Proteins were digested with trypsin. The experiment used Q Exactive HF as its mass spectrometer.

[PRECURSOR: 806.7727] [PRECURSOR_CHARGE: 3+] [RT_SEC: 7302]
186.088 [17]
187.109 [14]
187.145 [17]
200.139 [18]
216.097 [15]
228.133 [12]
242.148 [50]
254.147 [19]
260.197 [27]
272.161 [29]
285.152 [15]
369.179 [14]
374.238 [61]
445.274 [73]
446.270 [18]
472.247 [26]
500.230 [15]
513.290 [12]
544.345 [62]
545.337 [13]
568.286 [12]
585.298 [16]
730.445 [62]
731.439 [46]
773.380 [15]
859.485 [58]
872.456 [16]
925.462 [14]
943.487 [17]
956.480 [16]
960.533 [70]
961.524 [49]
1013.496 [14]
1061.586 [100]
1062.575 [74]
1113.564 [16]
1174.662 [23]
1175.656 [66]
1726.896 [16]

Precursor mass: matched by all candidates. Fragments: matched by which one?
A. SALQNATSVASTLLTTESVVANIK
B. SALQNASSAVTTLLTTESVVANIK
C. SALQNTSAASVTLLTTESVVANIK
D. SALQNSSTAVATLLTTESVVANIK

Option A.

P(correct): 99%
Matched peaks: 186.088 -> internal NA, 187.109 -> internal SV, 200.139 -> internal NI-28, 228.133 -> internal NI, 242.148 -> internal LQ, 254.147 -> b3-18, 260.197 -> y2, 272.161 -> b3, 285.152 -> internal VAN, 374.238 -> y3, 445.274 -> y4, 446.270 -> y4 M+1, 544.345 -> y5, 585.298 -> b6, 730.445 -> y7, 731.439 -> y7 M+1, 773.380 -> b8, 859.485 -> y8, 872.456 -> b9, 925.462 -> b10-18, 943.487 -> b10, 960.533 -> y9, 961.524 -> y9 M+1, 1013.496 -> b11-17, 1061.586 -> y10, 1062.575 -> y10 M+1, 1113.564 -> b12-18, 1174.662 -> y11